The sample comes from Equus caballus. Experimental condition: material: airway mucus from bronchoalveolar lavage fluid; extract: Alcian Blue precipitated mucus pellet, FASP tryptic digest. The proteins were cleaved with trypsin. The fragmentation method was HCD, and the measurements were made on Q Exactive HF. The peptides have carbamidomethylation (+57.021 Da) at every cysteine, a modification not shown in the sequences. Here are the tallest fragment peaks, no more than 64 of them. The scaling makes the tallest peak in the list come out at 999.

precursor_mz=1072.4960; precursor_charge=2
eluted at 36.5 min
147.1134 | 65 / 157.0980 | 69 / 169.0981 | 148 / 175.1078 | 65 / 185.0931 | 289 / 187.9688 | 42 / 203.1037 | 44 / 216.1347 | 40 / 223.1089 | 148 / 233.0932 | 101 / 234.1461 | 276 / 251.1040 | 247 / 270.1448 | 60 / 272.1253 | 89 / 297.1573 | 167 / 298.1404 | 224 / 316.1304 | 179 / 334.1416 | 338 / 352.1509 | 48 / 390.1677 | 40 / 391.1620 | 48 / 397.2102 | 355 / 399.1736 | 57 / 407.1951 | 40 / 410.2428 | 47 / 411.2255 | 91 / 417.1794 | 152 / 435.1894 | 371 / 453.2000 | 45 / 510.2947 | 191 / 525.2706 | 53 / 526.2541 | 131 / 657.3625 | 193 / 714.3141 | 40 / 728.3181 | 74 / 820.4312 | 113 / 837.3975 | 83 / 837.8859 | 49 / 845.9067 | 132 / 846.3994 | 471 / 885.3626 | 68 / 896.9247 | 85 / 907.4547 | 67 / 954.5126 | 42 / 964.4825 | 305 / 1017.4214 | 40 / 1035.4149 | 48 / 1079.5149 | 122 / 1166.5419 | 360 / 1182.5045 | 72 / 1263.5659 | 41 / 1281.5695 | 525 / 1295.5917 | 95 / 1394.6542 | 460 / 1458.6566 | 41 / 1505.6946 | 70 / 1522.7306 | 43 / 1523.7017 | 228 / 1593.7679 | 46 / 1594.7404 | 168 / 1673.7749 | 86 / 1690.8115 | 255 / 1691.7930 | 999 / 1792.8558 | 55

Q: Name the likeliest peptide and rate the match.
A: YSTTPAQ[Deamidated]LDSDGSYFLYSK
Confidence: 98%

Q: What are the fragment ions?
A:
y1 147.1134
y2 234.1461
y3 397.2102
y4 510.2947
y5 657.3625
y6 820.4312
y7 907.4547
y8 964.4825
y9 1079.5149
y10 1166.5419
y11 1281.5695
y12 1394.6542
y13 1523.7017
y14 1594.7404
y15 1691.7930
y15²⁺ 846.3994
y16²⁺ 896.9247
b2 251.1040
b3 352.1509
b4 453.2000
y2-H2O 216.1347
y11-H2O 1263.5659
y13-H2O 1505.6946
y15-H2O 1673.7749
y15-H2O²⁺ 837.3975
y15-NH3²⁺ 837.8859
b2-H2O 233.0932
b3-H2O 334.1416
b4-H2O 435.1894
a2 223.1089
int. PA 169.0981
int. TT-CO 175.1078
int. TT-H2O 185.0931
int. TT 203.1037
int. TPA 270.1448
int. PAQ[Deamidated] 298.1404
int. PAQ[Deamidated]L 411.2255
int. PAQ[Deamidated]LD 526.2541

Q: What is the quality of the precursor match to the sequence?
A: A theoretical m/z of 1072.4889 puts the error at +6.6 ppm.